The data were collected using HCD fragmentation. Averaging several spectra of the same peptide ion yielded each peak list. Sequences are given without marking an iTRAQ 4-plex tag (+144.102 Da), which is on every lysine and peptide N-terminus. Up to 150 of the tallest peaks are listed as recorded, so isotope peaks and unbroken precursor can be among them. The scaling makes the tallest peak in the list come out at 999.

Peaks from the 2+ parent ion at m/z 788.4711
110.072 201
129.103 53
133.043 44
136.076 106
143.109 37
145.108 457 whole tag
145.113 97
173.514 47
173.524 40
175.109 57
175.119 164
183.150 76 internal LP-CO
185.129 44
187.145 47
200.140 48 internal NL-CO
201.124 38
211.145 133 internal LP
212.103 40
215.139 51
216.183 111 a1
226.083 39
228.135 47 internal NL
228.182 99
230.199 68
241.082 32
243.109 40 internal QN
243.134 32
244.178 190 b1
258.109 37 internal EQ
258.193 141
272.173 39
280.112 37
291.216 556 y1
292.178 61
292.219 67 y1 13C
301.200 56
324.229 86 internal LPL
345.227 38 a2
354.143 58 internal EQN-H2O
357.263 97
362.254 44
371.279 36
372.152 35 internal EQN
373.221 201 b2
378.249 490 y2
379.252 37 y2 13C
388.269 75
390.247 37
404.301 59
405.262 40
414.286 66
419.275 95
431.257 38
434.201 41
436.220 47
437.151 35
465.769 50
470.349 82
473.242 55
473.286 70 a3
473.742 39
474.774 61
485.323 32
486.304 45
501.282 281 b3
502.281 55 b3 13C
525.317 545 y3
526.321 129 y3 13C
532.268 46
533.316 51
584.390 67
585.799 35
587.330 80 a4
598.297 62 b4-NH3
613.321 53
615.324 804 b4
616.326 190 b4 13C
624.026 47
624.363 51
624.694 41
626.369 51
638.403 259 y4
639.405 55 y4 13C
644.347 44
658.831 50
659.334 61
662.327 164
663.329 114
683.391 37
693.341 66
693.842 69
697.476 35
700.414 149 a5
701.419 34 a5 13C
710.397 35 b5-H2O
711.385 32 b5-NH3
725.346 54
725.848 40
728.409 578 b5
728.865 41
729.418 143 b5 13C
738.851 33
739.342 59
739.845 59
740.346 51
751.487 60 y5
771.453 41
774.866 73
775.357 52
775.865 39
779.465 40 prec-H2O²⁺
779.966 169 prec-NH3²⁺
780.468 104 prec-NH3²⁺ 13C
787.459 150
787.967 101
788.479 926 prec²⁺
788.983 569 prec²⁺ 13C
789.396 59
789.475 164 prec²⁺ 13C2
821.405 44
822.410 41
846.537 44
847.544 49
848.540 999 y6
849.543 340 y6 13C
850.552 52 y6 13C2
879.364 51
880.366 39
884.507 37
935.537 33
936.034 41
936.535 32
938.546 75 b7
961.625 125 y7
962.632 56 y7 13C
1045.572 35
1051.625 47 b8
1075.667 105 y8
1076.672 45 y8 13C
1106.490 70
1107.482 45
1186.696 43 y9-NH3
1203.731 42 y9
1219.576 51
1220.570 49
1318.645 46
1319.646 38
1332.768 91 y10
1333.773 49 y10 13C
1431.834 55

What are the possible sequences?
VEQNLPLIFSK
Chance of being right: 99%
Other possibilities: nothing close

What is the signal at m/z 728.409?
m/z 728.409 = b5; the first 5 residues (VEQNL), charge 1+.

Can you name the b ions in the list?
b1, b2, b3, b4, b5, b7 and b8.

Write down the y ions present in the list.
y1, y2, y3, y4, y5, y6, y7, y8, y9 and y10.